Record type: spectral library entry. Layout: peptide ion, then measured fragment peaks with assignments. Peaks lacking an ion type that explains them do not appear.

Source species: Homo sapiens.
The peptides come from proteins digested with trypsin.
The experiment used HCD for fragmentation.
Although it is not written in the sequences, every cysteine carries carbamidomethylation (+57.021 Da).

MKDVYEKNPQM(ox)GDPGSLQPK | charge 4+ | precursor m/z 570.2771
101.072 [9] [imm. Q]
104.054 [15] [imm. M]
129.103 [84] [y_1-H2O]
136.076 [32] [imm. Y]
147.113 [13] [y_1]
205.065 [12] [int M(ox)G]
226.119 [14] [int PQ]
226.156 [8] [y_2-H2O]
242.114 [11] [int PGS]
244.166 [52] [y_2]
260.143 [11] [b_2]
320.092 [13] [int M(ox)GD]
354.215 [8] [y_3-H2O]
354.707 [11] [y_7-H2O 2+]
355.198 [16] [y_3-NH3]
363.712 [76] [y_7 2+]
372.226 [12] [y_3]
375.171 [13] [b_3]
474.240 [10] [b_4]
483.259 [25] [int PGSLQ]
485.309 [8] [y_4]
504.748 [11] [b_8 2+]
545.204 [24] [int PQM(ox)GD]
572.342 [21] [y_5]
617.303 [14] [b_10 2+]
629.364 [38] [y_6]
708.407 [15] [y_7-H2O]
726.417 [100] [y_7]
776.844 [18] [b_13 2+]
How sure: 0.99

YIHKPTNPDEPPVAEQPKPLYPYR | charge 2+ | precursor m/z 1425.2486
110.073 [36] [imm. H]
251.152 [6] [int IH]
266.163 [100] [int HK]
396.205 [19] [b_3-H2O]
414.217 [99] [b_3]
435.239 [21] [y_3]
542.313 [98] [b_4]
598.306 [7] [y_4]
808.442 [34] [y_6]
827.957 [6] [y_14 2+]
854.459 [33] [b_7]
1033.594 [25] [y_8]
1066.542 [45] [b_9]
1154.591 [20] [y_20 2+]
1155.095 [33] [y_20 2+ iso1]
1161.649 [18] [y_9]
1195.585 [48] [b_10]
1218.646 [27] [y_21 2+]
1287.186 [22] [y_22 2+]
1290.691 [6] [y_10]
1361.737 [8] [y_11]
1416.254 [10] [p-H2O 2+]
1416.741 [36] [p-NH3 2+]
1557.868 [6] [y_13]
1654.910 [64] [y_14]
1688.846 [7] [b_15]
1765.954 [6] [y_15-H2O]
1783.955 [33] [y_15]
1996.051 [30] [y_17]
2308.175 [55] [y_20]
How sure: 0.99

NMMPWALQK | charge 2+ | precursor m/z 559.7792
104.053 [31] [imm. M]
129.103 [11] [y_1-H2O]
147.113 [4] [y_1]
218.096 [50] [a_2]
229.064 [10] [b_2-NH3]
242.150 [5] [int LQ]
246.091 [42] [b_2]
275.172 [4] [y_2]
355.177 [16] [int PWA]
359.121 [3] [b_3-H2O]
377.131 [18] [b_3]
388.256 [10] [y_3]
459.293 [6] [y_4]
468.262 [5] [int PWAL]
596.318 [4] [int PWALQ]
645.374 [6] [y_5]
742.426 [100] [y_6]
873.467 [19] [y_7]
How sure: 0.99

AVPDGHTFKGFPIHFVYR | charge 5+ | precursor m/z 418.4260
110.073 [58] [imm. H]
120.082 [27] [imm. F]
143.119 [100] [a_2]
171.114 [26] [b_2]
175.120 [11] [y_1]
185.094 [7] [int PD-CO]
195.089 [7] [int GH]
213.088 [8] [int PD]
321.158 [8] [y_2-NH3]
338.185 [13] [y_2]
361.196 [53] [y_5 2+]
407.171 [10] [int PDGH]
437.255 [33] [y_3]
466.265 [32] [y_7 2+]
568.311 [10] [y_9 2+]
569.309 [13] [y_14 3+]
584.324 [90] [y_4]
607.651 [27] [y_15 3+]
632.359 [14] [y_10 2+]
721.384 [52] [y_5]
834.469 [9] [y_6]
931.523 [24] [y_7]
How sure: 0.99

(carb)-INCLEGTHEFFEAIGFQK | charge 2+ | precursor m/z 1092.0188
110.072 [24] [imm. H]
120.081 [77] [imm. F]
129.103 [54] [a_1]
130.087 [25] [y_1-NH3]
147.114 [33] [y_1]
171.113 [18] [int IG]
257.162 [18] [y_2-H2O]
258.146 [30] [y_2-NH3]
271.141 [22] [b_2]
275.173 [28] [y_2]
431.172 [32] [b_3]
479.263 [100] [y_4]
592.350 [29] [y_5]
663.385 [30] [y_6]
1013.972 [20] [y_17 2+]
1014.476 [32] [y_17 2+ iso1]
1083.512 [21] [p-NH3 2+]
1086.561 [23] [y_9]
1352.665 [27] [y_11]
1510.732 [26] [y_13]
1520.652 [17] [b_12]
1591.681 [18] [b_13]
1639.786 [18] [y_14]
How sure: 0.99